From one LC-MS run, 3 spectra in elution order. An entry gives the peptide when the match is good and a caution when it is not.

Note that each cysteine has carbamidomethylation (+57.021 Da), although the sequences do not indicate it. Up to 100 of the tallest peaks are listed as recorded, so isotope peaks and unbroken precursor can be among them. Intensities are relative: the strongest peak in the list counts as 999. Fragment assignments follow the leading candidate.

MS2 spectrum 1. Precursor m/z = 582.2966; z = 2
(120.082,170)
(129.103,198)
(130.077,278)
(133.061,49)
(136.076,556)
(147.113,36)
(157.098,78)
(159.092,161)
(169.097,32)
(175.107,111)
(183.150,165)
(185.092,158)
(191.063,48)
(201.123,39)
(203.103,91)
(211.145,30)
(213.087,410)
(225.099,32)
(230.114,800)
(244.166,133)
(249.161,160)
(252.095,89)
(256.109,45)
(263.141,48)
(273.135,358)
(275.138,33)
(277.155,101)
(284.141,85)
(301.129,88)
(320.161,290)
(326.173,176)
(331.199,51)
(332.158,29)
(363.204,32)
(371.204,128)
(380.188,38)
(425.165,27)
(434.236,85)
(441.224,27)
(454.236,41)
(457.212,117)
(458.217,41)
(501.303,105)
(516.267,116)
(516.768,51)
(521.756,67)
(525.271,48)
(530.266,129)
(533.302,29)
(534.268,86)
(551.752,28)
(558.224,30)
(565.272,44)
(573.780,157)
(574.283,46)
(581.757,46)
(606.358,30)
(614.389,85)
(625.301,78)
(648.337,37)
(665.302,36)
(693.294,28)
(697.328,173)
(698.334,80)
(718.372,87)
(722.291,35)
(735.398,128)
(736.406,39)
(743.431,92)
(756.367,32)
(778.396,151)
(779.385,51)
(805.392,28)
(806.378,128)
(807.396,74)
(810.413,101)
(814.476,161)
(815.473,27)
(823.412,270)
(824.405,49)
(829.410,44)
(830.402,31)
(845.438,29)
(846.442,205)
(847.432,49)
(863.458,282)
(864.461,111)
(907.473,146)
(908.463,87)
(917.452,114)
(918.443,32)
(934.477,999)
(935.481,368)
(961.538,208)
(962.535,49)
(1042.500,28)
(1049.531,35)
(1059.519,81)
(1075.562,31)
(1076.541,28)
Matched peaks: no ion series assigned
Putative peptide: none found
Some peaks fit a peptide that may have been co-isolated: TTFAELGLSPK, charge 2, m/z 582.32; its peaks: y1 147.113, b2 203.103, y2 244.166, y3 331.199, y5 501.303, y6 614.389, y7 743.431, y9 961.538

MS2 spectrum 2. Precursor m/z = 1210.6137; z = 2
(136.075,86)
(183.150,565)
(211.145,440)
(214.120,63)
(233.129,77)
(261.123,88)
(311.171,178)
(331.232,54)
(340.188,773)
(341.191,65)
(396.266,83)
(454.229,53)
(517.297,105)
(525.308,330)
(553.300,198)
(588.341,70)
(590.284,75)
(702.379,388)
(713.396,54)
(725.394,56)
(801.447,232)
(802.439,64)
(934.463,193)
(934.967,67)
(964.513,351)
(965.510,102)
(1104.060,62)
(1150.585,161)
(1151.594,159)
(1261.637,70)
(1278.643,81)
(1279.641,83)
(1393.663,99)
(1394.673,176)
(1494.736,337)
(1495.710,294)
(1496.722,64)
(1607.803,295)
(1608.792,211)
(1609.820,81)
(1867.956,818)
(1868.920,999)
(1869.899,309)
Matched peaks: no ion series assigned
Putative peptide: not identified

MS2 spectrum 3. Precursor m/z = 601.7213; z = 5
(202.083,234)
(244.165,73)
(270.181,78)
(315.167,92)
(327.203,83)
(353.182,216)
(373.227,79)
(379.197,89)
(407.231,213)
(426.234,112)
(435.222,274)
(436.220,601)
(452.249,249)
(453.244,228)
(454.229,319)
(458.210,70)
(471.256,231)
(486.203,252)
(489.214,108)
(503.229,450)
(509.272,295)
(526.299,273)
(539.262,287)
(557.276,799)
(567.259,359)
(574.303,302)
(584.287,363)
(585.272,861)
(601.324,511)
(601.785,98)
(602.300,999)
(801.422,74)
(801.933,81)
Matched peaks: no ion series assigned
Putative peptide: unknown

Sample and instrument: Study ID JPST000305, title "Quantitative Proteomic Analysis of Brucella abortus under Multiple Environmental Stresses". In terms of species, the sample is from Brucella abortus. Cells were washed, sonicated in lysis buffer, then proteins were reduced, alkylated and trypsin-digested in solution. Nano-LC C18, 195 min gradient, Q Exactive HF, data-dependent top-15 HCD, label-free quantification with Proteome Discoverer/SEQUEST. Sample details: strain: 104-M; material: cells. Cleaved with trypsin.